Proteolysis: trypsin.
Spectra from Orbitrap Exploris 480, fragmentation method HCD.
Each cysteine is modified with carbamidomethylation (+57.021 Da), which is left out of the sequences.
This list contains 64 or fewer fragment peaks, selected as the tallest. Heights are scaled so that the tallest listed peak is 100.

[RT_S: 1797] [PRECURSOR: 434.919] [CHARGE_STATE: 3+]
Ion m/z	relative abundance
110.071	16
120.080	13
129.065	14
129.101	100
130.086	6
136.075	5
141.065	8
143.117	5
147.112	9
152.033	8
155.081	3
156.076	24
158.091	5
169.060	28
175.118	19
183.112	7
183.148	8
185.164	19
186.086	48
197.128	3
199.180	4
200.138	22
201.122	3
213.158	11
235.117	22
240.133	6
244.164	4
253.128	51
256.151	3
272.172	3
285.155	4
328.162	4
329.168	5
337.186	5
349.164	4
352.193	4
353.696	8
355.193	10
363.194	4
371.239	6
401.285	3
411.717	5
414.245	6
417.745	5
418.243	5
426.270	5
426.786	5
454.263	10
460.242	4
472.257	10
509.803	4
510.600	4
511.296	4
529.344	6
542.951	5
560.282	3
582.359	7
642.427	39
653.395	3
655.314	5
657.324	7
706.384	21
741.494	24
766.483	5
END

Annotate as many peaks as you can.
156.076 is y1 | 253.128 is y2 | 352.193 is y3 | 706.384 is y7 | 353.696 is y7++ | 417.745 is y8++ | 509.803 is y10++ | 186.086 is b2 | 285.155 is b3 | 235.117 is y2-H2O | 169.060 is b2-NH3 | 158.091 is a2 | 355.193 is internal PGSI | 454.263 is internal PGSIV | 110.071 is immonium H | 418.243 is y8++ isotope

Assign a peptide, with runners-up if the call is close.
GQVLAKPGSIVPH (confident, 99%)

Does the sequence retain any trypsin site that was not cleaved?
Count: 0.

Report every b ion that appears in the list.
b2 and b3.

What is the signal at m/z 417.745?
Ion y8++ is the peak at m/z 417.745: the last 8 residues (KPGSIVPH), charge 2+.